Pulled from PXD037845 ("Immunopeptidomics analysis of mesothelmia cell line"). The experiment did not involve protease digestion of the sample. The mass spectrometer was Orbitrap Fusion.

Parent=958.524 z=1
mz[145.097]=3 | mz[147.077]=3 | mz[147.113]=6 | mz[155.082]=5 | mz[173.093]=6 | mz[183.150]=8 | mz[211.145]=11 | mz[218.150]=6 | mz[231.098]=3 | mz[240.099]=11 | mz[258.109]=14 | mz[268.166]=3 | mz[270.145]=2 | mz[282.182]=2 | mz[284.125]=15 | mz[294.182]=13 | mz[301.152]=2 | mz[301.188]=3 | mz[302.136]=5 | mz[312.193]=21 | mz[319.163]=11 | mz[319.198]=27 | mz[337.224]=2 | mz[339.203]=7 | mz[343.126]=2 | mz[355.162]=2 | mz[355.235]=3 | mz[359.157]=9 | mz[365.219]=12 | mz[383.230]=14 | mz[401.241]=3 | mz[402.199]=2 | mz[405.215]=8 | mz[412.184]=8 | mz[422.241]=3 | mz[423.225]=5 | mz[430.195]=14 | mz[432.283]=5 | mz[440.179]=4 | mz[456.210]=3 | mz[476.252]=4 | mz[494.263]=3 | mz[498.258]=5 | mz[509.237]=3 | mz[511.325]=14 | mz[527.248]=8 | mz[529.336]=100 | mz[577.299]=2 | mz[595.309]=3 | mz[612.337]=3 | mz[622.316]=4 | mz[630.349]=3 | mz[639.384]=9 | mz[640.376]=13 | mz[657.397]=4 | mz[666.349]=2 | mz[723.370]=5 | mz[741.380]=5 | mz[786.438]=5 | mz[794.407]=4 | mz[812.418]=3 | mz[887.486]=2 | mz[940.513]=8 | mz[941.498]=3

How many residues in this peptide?
9 residues long.

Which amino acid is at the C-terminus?
It is lysine (K).

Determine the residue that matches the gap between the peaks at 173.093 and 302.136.
The gap amounts to 129.043; the matching residue is glutamate (E) at residue mass 129.043.

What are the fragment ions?
147.113 -> y1 +K, 218.150 -> y2 +A, 319.198 -> y3 +T, 432.283 -> y4 +L, 529.336 -> y5 +P, 657.397 -> y6 +Q, 786.438 -> y7 +E, 887.486 -> y8 +T, 173.093 -> b2 +AT, 302.136 -> b3 +E, 430.195 -> b4 +Q, 527.248 -> b5 +P, 741.380 -> b7 +LT, 812.418 -> b8 +A, 301.188 -> y3-H2O, 511.325 -> y5-H2O, 639.384 -> y6-H2O, 412.184 -> b4-H2O, 509.237 -> b5-H2O, 622.316 -> b6-H2O, 723.370 -> b7-H2O, 794.407 -> b8-H2O, 145.097 -> a2, 402.199 -> a4, 940.513 -> precursor-H2O, 941.498 -> precursor-NH3, 183.150 -> internal PL-CO, 211.145 -> internal PL, 231.098 -> internal TE, 240.099 -> internal EQ-H2O, 258.109 -> internal EQ, 294.182 -> internal PLT-H2O, 312.193 -> internal PLT, 339.203 -> internal QPL, 355.162 -> internal EQP, 359.157 -> internal TEQ, 383.230 -> internal PLTA, 456.210 -> internal TEQP

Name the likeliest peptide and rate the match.
ATEQPLTAK (confidence 0.99)